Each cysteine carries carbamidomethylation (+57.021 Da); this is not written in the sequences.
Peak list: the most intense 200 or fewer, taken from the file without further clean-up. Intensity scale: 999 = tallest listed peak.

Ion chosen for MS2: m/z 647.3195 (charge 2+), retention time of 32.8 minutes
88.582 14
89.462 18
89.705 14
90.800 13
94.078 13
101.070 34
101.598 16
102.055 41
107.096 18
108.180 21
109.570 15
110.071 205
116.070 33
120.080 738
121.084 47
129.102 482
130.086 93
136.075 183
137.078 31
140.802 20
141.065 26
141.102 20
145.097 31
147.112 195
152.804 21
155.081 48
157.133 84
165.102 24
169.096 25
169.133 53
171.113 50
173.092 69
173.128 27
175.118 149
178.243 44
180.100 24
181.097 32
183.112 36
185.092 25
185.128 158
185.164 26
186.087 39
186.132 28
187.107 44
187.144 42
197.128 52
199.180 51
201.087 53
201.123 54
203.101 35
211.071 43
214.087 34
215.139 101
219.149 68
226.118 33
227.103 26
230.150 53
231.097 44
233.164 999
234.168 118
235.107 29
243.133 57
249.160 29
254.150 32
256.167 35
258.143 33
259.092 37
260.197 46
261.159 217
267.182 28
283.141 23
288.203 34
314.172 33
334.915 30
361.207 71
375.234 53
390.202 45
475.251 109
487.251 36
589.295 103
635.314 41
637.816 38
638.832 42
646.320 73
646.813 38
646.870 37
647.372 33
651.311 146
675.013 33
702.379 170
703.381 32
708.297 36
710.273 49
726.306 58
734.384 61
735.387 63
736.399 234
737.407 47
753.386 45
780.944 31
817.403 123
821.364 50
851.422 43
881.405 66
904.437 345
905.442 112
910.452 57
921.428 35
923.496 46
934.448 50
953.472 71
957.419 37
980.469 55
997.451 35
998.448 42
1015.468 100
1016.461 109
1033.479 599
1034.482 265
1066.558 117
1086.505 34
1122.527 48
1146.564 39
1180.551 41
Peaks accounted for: [(102.055, "immonium E"), (120.080, "immonium F"), (121.084, "immonium F isotope"), (129.102, "y1-H2O+"), (130.086, "y1-NH3+"), (147.112, "y1+"), (186.087, "NA internal"), (215.139, "IE-CO internal"), (233.164, "a2+"), (234.168, "a2+ isotope"), (243.133, "IE internal"), (261.159, "b2+"), (361.207, "y3+"), (390.202, "b3+"), (475.251, "y4+"), (589.295, "y5+"), (702.379, "y6+"), (703.381, "y6+ isotope"), (817.403, "y7+"), (904.437, "y8+"), (905.442, "y8+ isotope"), (1015.468, "y9-H2O+"), (1016.461, "y9-NH3+"), (1033.479, "y9+"), (1034.482, "y9+ isotope"), (1146.564, "y10+")]
Call: FIESDLNNAE[+14.0157]K
Match probability: 0.75
Lower-ranked matches: none in contention

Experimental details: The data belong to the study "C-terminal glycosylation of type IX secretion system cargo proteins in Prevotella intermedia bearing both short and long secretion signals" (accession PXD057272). Organism of origin: Prevotella intermedia ATCC 25611 = DSM 20706. Recorded for this sample: strain: ATCC 25611; medium: brain-heart infusion and tryptic soy broth with hemin, vitamin K and cysteine; time: 24 h growth. Digested with trypsin. Measurements were performed with Orbitrap Fusion Lumos as the instrument.